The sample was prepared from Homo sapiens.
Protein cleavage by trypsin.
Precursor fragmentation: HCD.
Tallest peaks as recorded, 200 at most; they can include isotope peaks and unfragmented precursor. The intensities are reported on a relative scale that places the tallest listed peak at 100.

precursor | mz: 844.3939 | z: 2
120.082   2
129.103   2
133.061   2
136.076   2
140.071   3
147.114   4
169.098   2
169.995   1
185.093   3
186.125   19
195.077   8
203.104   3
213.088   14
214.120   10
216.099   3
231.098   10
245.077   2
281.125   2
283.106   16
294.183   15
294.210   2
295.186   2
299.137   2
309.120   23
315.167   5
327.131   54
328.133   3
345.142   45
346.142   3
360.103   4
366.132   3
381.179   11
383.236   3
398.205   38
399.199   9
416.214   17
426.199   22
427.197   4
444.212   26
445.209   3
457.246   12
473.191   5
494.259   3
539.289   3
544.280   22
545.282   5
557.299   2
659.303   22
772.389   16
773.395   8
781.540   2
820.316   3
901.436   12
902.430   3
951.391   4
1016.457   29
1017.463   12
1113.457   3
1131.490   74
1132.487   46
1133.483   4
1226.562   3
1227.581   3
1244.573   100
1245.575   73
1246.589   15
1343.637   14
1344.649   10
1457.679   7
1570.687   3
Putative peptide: ETNVLDDEIDSYFK
Reliability: confident
Elemental formula: C74H110N16O29
Theoretical neutral mass: 1686.7625 Da
Cleavages seen: 12 of 13
Protein's organism: Homo sapiens
Neutral mass: 1686.773 Da
Assigned peaks:
ion	m/z
immonium F	120.082
y1-H2O	129.103
immonium Y	136.076
y1	147.114
int. NV-CO	186.125
a2	203.104
b2-H2O	213.088
int. NV	214.120
int. TN	216.099
b2	231.098
int. DE	245.077
y2	294.183
y2 isotope	295.186
int. TNV	315.167
b3-H2O	327.131
b3-H2O isotope	328.133
b3	345.142
b3 isotope	346.142
int. DDE	360.103
int. DSY	366.132
a4	416.214
b4-H2O	426.199
b4	444.212
y3	457.246
int. LDDE	473.191
b5-H2O	539.289
y4	544.280
y4 isotope	545.282
b5	557.299
y5	659.303
y6	772.389
y6 isotope	773.395
y7	901.436
y8	1016.457
y8 isotope	1017.463
y9	1131.490
y9 isotope	1132.487
y9 2nd isotope	1133.483
y10-H2O	1226.562
y10	1244.573
y10 isotope	1245.575
y10 2nd isotope	1246.589
y11	1343.637
y11 isotope	1344.649
y12	1457.679